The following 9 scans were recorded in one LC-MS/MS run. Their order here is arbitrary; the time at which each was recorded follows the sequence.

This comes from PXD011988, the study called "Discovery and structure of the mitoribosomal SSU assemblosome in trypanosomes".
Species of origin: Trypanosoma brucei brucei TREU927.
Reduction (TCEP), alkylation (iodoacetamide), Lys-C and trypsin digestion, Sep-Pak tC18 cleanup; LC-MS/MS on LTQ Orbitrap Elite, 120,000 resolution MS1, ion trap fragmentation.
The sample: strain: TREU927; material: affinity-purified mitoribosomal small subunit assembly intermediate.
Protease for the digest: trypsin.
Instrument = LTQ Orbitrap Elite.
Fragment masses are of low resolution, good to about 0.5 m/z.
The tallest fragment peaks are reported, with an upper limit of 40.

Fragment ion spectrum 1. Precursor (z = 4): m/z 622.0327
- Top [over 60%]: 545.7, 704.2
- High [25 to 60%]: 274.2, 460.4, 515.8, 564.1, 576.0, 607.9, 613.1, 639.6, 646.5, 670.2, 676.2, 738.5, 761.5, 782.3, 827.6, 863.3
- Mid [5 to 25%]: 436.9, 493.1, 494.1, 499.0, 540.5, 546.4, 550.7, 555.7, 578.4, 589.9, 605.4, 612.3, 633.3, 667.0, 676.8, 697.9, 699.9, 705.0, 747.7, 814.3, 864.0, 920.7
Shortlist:
* LGDRDVHQWAVESC(+57.02)ADGEADVR | secure, 99%
Fragment matches: [(704.2, "b12++"), (460.4, "y4"), (863.3, "b15++"), (827.6, "b14++"), (738.5, "b20+++ or b13-H2O++"), (646.5, "y6"), (274.2, "y2"), (639.6, "b11++"), (576.0, "b15+++"), (761.5, "y7"), (920.7, "b16++"), (747.7, "b13++"), (633.3, "b17+++"), (540.5, "y10++ or b5-NH3"), (699.9, "b19+++"), (589.9, "b10++"), (499.0, "b13+++")]
Retention time: 29.9 min

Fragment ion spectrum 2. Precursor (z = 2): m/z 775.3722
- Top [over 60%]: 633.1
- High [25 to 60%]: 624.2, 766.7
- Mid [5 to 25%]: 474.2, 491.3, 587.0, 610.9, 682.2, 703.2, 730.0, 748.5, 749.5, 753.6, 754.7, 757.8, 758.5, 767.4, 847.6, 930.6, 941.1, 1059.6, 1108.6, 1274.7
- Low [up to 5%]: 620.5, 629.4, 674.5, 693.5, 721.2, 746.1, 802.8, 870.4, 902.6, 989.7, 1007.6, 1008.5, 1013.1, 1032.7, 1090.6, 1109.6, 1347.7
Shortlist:
* VADRTC(+57.02)VQEQSTR | secure, 99%
Fragment matches: [(633.1, "y10++"), (766.7, "parent-H2O++"), (624.2, "y10-H2O++"), (1059.6, "b9"), (491.3, "y4"), (1108.6, "y9"), (930.6, "b8"), (748.5, "y6"), (847.6, "y7"), (1274.7, "b11"), (749.5, "y6 13C"), (620.5, "y5"), (902.6, "a8"), (989.7, "y8-H2O"), (1109.6, "y9 13C"), (1347.7, "a12"), (1007.6, "y8"), (1090.6, "y9-H2O")]
Retention time: 4.2 min

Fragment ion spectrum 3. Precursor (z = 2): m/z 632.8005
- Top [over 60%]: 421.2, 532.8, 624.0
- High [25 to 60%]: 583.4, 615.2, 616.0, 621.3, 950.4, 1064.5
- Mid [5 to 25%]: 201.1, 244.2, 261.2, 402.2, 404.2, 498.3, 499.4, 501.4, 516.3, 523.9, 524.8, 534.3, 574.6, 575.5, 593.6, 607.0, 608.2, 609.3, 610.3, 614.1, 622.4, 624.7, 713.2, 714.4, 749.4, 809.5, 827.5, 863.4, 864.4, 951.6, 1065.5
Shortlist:
* VTNSNQSLC(+57.02)NK | secure, 99%
Fragment matches: [(624.0, "parent-H2O++"), (421.2, "y3"), (532.8, "y9++"), (621.3, "y5"), (583.4, "y10++"), (1064.5, "y9"), (950.4, "y8"), (523.9, "y9-H2O++"), (749.4, "y6"), (534.3, "y4"), (863.4, "y7"), (261.2, "y2"), (516.3, "b5"), (1065.5, "y9 13C"), (622.4, "y5 13C"), (827.5, "b8-NH3"), (951.6, "y8 13C"), (201.1, "b2"), (402.2, "b4"), (404.2, "y3-NH3"), (244.2, "y2-NH3"), (498.3, "b5-H2O"), (864.4, "y7 13C")]
Retention time: 0.1 min

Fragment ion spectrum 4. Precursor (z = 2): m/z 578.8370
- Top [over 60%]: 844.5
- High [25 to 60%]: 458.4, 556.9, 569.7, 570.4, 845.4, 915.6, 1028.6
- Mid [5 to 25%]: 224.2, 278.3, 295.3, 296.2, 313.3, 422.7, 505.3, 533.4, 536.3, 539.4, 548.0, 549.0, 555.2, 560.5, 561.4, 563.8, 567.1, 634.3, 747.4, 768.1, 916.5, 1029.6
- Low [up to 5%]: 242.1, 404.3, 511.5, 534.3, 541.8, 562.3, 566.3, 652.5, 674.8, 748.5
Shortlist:
* KLAPIETTQR | secure, 99%
Fragment matches: [(844.5, "y7"), (915.6, "y8"), (845.4, "y7 13C"), (569.7, "parent-H2O++"), (458.4, "y8++"), (1028.6, "y9"), (313.3, "b3"), (422.7, "y7++"), (916.5, "y8 13C"), (505.3, "y4"), (1029.6, "y9 13C"), (295.3, "b3-H2O"), (634.3, "y5"), (224.2, "b2-H2O"), (747.4, "y6"), (652.5, "b6"), (404.3, "y3"), (748.5, "y6 13C"), (242.1, "b2")]
Retention time: 6.2 min

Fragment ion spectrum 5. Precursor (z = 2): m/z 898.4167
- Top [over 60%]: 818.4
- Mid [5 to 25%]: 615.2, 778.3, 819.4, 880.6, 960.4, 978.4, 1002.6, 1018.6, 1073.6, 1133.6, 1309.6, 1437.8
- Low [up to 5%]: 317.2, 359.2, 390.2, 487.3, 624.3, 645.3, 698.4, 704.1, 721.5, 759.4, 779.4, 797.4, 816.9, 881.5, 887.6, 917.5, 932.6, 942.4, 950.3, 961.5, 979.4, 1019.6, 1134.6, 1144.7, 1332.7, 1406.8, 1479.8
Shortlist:
* YPESWDTVPPHQPSR | probable, 90%
Fragment matches: [(818.4, "y7"), (960.4, "b8-H2O"), (819.4, "y7 13C"), (978.4, "b8"), (1018.6, "y9"), (778.3, "b6"), (1133.6, "y10"), (1437.8, "b12"), (1309.6, "b11"), (721.5, "y6"), (917.5, "y8"), (704.1, "y12++"), (359.2, "y3"), (961.5, "b8-H2O 13C"), (816.9, "y14++"), (487.3, "y4"), (1406.8, "y12"), (645.3, "b5-H2O"), (979.4, "b8 13C"), (779.4, "b6 13C"), (390.2, "b3"), (624.3, "y5"), (1134.6, "y10 13C"), (1019.6, "y9 13C")]
Retention time: 23.0 min

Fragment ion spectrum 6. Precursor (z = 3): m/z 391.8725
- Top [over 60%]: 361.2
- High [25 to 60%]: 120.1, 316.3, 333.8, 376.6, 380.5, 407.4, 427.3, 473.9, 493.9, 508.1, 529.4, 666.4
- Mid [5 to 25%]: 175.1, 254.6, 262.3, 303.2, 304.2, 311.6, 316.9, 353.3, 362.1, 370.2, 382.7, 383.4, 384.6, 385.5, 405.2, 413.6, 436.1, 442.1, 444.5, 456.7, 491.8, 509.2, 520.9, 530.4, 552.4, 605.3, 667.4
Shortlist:
* KYLFNFGER | secure, 99%
Fragment matches: [(361.2, "y3"), (333.8, "b5++"), (508.1, "y4"), (666.4, "b5"), (407.4, "b6++"), (120.1, "imm(F)"), (311.6, "y5++"), (254.6, "y4++"), (552.4, "b4"), (175.1, "y1"), (405.2, "b3"), (304.2, "y2"), (509.2, "y4 13C"), (362.1, "y3 13C"), (667.4, "b5 13C")]
Retention time: 30.4 min

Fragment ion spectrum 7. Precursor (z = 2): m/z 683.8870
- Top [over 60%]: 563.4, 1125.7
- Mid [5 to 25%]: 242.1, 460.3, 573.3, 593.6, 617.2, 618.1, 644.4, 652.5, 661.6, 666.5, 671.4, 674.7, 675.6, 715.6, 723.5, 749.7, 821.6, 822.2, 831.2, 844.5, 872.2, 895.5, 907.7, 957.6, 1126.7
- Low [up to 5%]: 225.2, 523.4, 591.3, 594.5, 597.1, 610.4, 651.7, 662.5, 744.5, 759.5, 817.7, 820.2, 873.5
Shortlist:
* LQPALEAALNQAK | secure, 99%
Fragment matches: [(563.4, "y11++"), (1125.7, "y11"), (1126.7, "y11 13C"), (674.7, "parent-H2O++"), (460.3, "y4"), (242.1, "b2"), (844.5, "y8"), (907.7, "b9"), (644.4, "y6"), (573.3, "y5"), (652.5, "b6"), (957.6, "y9"), (723.5, "b7"), (715.6, "y7"), (225.2, "b2-NH3"), (523.4, "b5")]
Retention time: 36.7 min

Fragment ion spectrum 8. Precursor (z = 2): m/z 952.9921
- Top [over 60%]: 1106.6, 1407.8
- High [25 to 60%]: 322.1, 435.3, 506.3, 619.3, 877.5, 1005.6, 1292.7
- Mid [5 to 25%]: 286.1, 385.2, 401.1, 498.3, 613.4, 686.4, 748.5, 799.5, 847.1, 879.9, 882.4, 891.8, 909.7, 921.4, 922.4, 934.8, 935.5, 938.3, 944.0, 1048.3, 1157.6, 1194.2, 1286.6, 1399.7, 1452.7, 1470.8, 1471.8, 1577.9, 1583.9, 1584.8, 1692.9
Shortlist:
* VIDGLDWTQEELAIFR | secure, 99%
Fragment matches: [(1106.6, "y9"), (1407.8, "y11"), (1292.7, "y10"), (877.5, "y7"), (1005.6, "y8"), (506.3, "y4"), (619.3, "y5"), (435.3, "y3"), (322.1, "y2"), (1470.8, "b13"), (748.5, "y6"), (1583.9, "b14"), (799.5, "b7"), (385.2, "b4"), (613.4, "b6"), (882.4, "b8-H2O"), (1577.9, "y13"), (1452.7, "b13-H2O"), (1692.9, "y14"), (1471.8, "b13 13C"), (1286.6, "b11"), (1584.8, "b14 13C"), (1399.7, "b12"), (1157.6, "b10"), (498.3, "b5"), (944.0, "parent-H2O++"), (847.1, "y14++")]
Retention time: 80.1 min

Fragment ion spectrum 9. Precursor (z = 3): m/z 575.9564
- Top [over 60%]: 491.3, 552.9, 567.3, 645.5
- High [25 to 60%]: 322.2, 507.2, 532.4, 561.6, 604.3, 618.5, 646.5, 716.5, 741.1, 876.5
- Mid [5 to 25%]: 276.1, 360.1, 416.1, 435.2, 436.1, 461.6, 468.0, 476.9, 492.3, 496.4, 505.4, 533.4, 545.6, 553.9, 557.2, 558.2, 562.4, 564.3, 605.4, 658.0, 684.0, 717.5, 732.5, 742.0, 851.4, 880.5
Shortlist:
* HALLEDNESLIMNAR | secure, 99%
Fragment matches: [(552.9, "b10-H2O++"), (491.3, "y4"), (604.3, "y5"), (618.5, "b11++"), (741.1, "b13++"), (561.6, "b10++"), (322.2, "b3"), (564.3, "b5"), (360.1, "y3"), (492.3, "y4 13C"), (496.4, "b9-H2O++"), (605.4, "y5 13C"), (505.4, "b9++"), (461.6, "b8++"), (435.2, "b4"), (684.0, "b12++")]
Retention time: 36.0 min